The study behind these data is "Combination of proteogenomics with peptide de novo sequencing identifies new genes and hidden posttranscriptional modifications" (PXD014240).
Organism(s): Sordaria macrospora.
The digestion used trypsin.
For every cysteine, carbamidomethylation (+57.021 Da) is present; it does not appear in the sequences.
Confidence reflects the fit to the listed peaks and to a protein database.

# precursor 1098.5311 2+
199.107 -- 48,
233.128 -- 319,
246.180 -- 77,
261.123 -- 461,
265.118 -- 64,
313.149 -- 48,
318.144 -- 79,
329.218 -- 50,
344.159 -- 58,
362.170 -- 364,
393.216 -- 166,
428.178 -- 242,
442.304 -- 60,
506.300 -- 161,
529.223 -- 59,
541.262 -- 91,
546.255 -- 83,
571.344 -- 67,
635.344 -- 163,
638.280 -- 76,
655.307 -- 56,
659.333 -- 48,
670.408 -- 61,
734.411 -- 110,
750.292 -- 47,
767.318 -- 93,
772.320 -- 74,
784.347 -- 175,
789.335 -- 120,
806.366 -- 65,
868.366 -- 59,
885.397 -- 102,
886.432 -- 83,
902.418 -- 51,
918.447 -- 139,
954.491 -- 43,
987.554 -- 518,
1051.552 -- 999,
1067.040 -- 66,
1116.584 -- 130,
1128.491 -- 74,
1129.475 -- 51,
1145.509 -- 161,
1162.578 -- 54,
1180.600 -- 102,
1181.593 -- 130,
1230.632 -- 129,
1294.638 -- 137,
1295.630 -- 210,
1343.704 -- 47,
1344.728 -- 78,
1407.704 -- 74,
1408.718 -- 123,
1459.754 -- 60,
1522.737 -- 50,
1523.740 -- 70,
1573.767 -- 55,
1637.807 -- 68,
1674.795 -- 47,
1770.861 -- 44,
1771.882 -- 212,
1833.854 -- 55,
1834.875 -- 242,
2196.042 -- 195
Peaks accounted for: 246.180 = y2 | 393.216 = y3 | 506.300 = y4 | 635.344 = y5 | 734.411 = y6 | 954.491 = y8 | 1051.552 = y9 | 1180.600 = y10 | 1294.638 = y11 | 1407.704 = y12 | 1522.737 = y13 | 1834.875 = y16 | 261.123 = b2 | 362.170 = b3 | 789.335 = b7 | 902.418 = b8 | 1145.509 = b10 | 329.218 = y3-CH4SO | 442.304 = y4-CH4SO | 571.344 = y5-CH4SO | 670.408 = y6-CH4SO | 987.554 = y9-CH4SO | 1116.584 = y10-CH4SO | 1162.578 = y10-H2O | 1230.632 = y11-CH4SO | 344.159 = b3-H2O | 772.320 = b7-NH3 | 885.397 = b8-NH3 | 1128.491 = b10-NH3 | 233.128 = a2 | 2196.042 = parent | 199.107 = int(TP) | 265.118 = int(YT) | 313.149 = int(PTN) | 318.144 = int(PGY) | 428.178 = int(PTND) | 541.262 = int(PTNDL) | 546.255 = int(PGYVE) | 655.307 = int(PTNDLN) | 1181.593 = y10 iso1 | 1295.630 = y11 iso1 | 1408.718 = y12 iso1 | 1523.740 = y13 iso1
Peptide call: PYTPTNDLNEPGYVELM(+15.99)VK (confident)
PTMs: oxidation on M17 | Backbone bonds with an ion: 13 of 18 | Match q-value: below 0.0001 | Protein match: NADH-cytochrome b5 reductase (SMACR_03076, A0A8S8ZR34) | Residues: 133-151 | Protein's organism: Sordaria macrospora | Observed mass: 2195.048 Da